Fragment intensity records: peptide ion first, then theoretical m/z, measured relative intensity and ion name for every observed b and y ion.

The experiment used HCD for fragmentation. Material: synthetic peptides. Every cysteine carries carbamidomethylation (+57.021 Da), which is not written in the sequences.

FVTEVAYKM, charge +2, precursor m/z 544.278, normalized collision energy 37
'150.058': 200 = y(1); '247.144': 679 = b(2); '278.153': 999 = y(2); '348.192': 150 = b(3); '441.217': 440 = y(3); '477.234': 90 = b(4); '512.254': 420 = y(4); '611.322': 310 = y(5); '740.365': 140 = y(6); '841.412': 669 = y(7);
'940.481': 100 = y(8)

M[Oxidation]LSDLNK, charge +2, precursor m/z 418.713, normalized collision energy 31
'147.113': 430 = y(1); '261.127': 200 = b(2); '261.156': 440 = y(2); '374.240': 300 = y(3); '463.186': 60 = b(4); '489.267': 160 = y(4); '576.299': 999 = y(5); '689.383': 220 = y(6)

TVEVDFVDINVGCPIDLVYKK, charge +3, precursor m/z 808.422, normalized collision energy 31
'147.113': 70 = y(1); '201.123': 999 = b(2); '275.208': 120 = y(2); '330.166': 470 = b(3); '429.234': 30 = b(4); '438.271': 240 = y(3); '488.297': 70 = y(8)++; '537.340': 120 = y(4); '544.261': 100 = b(5); '568.313': 30 = y(9)++;
'596.823': 30 = y(10)++; '646.358': 30 = y(11)++; '650.424': 210 = y(5); '691.330': 20 = b(6); '703.379': 120 = y(12)++; '759.921': 130 = y(13)++; '765.451': 120 = y(6); '790.398': 60 = b(7); '817.435': 160 = y(14)++; '866.969': 130 = y(15)++;
'905.425': 90 = b(8); '940.503': 130 = y(16)++; '975.587': 609 = y(8); '998.016': 250 = y(17)++; '1047.551': 170 = y(18)++; '1112.072': 320 = y(19)++; '1135.618': 200 = y(9); '1192.639': 939 = y(10); '1291.708': 220 = y(11); '1405.751': 430 = y(12);
'1518.835': 100 = y(13); '1633.862': 210 = y(14); '1732.930': 40 = y(15)

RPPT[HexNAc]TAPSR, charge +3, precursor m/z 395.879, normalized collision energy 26
'175.119': 777 = y(1); '180.106': 321 = y(3)++; '254.161': 234 = b(2); '359.204': 999 = y(3); '430.241': 210 = y(4); '531.289': 284 = y(5); '827.426': 703 = b(6)

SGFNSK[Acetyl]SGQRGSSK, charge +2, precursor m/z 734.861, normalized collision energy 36
'145.061': 50 = b(2); '147.113': 110 = y(1); '234.145': 130 = y(2); '292.129': 170 = b(3); '321.177': 20 = y(3); '378.198': 110 = y(4); '406.172': 90 = b(4); '488.762': 70 = y(9)++; '493.204': 90 = b(5); '532.278': 170 = y(10)++;
'534.299': 100 = y(5); '589.300': 220 = y(11)++; '662.358': 70 = y(6); '662.834': 130 = y(12)++; '691.345': 80 = y(13)++; '719.379': 420 = y(7); '806.411': 999 = y(8); '976.517': 480 = y(9); '1063.549': 619 = y(10); '1091.523': 20 = b(10);
'1177.592': 340 = y(11); '1235.576': 60 = b(12); '1322.608': 60 = b(13); '1324.660': 20 = y(12)

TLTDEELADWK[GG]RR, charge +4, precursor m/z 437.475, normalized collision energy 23
'215.139': 100 = b(2); '315.839': 20 = y(6)+++; '316.187': 30 = b(3); '353.533': 90 = y(7)+++; '380.222': 100 = y(4)++; '431.214': 90 = b(4); '437.736': 370 = y(5)++; '473.254': 999 = y(6)++; '511.587': 100 = y(11)+++; '529.796': 829 = y(7)++;
'560.256': 120 = b(5); '594.318': 200 = y(8)++; '658.839': 120 = y(9)++; '689.299': 160 = b(6); '716.352': 60 = y(10)++; '766.876': 10 = y(11)++; '802.383': 10 = b(7)

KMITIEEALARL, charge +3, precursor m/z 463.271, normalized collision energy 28
'132.102': 440 = y(1); '236.666': 150 = y(4)++; '260.143': 20 = b(2); '272.184': 100 = y(5)++; '288.203': 140 = y(2); '336.706': 10 = y(6)++; '358.704': 60 = b(6)++; '359.240': 999 = y(3); '373.227': 140 = b(3); '401.227': 20 = y(7)++;
'423.225': 60 = b(7)++; '458.744': 20 = b(8)++; '472.324': 899 = y(4); '474.274': 370 = b(4); '543.361': 729 = y(5); '587.359': 559 = b(5); '628.855': 40 = b(11)++; '672.404': 519 = y(6); '716.401': 320 = b(6); '801.446': 150 = y(7);
'845.444': 260 = b(7); '916.481': 150 = b(8)

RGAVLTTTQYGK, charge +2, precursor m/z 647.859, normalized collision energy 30
'147.113': 310 = y(1); '204.134': 829 = y(2); '367.198': 729 = y(3); '384.235': 90 = b(4); '400.735': 30 = b(8)++; '456.245': 20 = y(8)++; '464.764': 20 = b(9)++; '495.256': 100 = y(4); '497.319': 180 = b(5); '546.296': 30 = b(10)++;
'596.304': 110 = y(5); '598.367': 150 = b(6); '697.352': 90 = y(6); '699.415': 210 = b(7); '798.399': 110 = y(7); '800.462': 310 = b(8); '911.483': 70 = y(8); '928.521': 999 = b(9); '1091.584': 599 = b(10); '1138.610': 30 = y(11);
'1148.606': 390 = b(11)

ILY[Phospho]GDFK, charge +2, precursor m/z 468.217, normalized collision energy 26
'147.113': 80 = y(1); '227.175': 210 = b(2); '294.181': 549 = y(2); '409.208': 10 = y(3); '411.675': 120 = y(6)++; '466.230': 80 = y(4); '470.205': 60 = b(3); '527.227': 10 = b(4); '642.253': 200 = b(5); '709.259': 999 = y(5);
'822.343': 819 = y(6)

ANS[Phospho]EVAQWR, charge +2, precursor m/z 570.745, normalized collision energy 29
'175.119': 100 = y(1); '186.087': 210 = b(2); '330.185': 10 = y(5)++; '353.086': 50 = b(3); '361.198': 240 = y(2); '482.128': 50 = b(4); '489.257': 250 = y(3); '535.227': 30 = y(8)++; '560.294': 999 = y(4); '581.197': 20 = b(5);
'659.362': 519 = y(5); '788.405': 200 = y(6); '955.403': 140 = y(7)